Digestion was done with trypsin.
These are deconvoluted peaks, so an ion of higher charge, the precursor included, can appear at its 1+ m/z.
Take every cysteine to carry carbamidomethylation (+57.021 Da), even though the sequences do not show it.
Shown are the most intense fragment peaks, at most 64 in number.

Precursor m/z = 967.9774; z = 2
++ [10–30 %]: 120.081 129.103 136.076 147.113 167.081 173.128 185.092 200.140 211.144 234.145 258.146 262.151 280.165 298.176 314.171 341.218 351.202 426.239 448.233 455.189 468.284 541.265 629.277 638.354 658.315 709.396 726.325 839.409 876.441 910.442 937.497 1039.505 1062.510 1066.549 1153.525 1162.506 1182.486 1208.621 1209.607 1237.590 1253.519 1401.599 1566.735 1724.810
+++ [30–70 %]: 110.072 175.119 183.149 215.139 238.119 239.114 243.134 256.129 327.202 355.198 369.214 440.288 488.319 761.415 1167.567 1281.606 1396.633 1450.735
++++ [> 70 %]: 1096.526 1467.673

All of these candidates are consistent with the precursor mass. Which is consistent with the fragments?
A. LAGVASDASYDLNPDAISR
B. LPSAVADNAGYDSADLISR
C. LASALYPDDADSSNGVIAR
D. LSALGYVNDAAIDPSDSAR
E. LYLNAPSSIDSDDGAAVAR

Candidate B. Matched b and y ion counts: 3 for A, 17 for B, 1 for C, 1 for D and 1 for E.

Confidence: 99%
Annotation:
| m/z | ion |
|---|---|
| 1467.67 | y14 |
| 1096.53 | y10 |
| 761.42 | y7 |
| 1281.61 | y12 |
| 256.13 | int PSA |
| 488.32 | y4 |
| 1396.63 | y13 |
| 355.20 | int PSAV |
| 175.12 | y1 |
| 1167.57 | y11 |
| 369.21 | b4 |
| 183.15 | a2 |
| 440.29 | a5 |
| 238.12 | int PSA-H2O |
| 1566.74 | y15 |
| 876.44 | y8 |
| 136.08 | imm Y |
| 211.14 | b2 |
| 298.18 | b3 |
| 262.15 | y2 |
| 185.09 | int PS |
| 1039.51 | y9 |
| 341.22 | a4 |
| 1724.81 | y17 |
| 351.20 | b4-H2O |
| 468.28 | b5 |
| 258.15 | int SAV |
| 280.17 | b3-H2O |
| 541.27 | int PSAVAD |
| 167.08 | int PS-H2O |